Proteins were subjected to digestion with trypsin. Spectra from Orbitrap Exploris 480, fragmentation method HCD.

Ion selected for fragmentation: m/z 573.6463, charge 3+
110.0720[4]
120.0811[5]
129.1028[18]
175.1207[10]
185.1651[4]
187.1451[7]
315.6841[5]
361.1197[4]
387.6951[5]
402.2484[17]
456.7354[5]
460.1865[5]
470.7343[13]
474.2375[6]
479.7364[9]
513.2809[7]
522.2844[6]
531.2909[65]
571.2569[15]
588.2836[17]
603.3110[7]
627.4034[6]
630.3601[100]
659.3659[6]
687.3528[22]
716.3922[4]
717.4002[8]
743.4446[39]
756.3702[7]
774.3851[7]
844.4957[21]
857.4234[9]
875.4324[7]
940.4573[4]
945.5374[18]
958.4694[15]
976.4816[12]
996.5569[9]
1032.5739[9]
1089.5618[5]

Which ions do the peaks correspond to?
175.1207 y(1) | 402.2484 y(3) | 531.2909 y(4) | 630.3601 y(5) | 315.6841 y(5) 2+ | 743.4446 y(6) | 844.4957 y(7) | 945.5374 y(8) | 1032.5739 y(9) | 474.2375 b(4) | 588.2836 b(5) | 687.3528 b(6) | 774.3851 b(7) | 387.6951 b(7) 2+ | 875.4324 b(8) | 976.4816 b(9) | 1089.5618 b(10) | 513.2809 y(4)-H2O | 571.2569 b(5)-NH3 | 756.3702 b(7)-H2O | 857.4234 b(8)-H2O | 958.4694 b(9)-H2O | 479.7364 b(9)-H2O 2+ | 361.1197 int(MDN) | 460.1865 int(VMDN)

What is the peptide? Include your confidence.
- KVMDNVSTTLVENLR (99%)

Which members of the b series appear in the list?
b4, b5, b6, b7, b8, b9 and b10.

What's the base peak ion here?
At m/z 630.3601: y(5), corresponding to the last 5 residues (VENLR), charge 1+.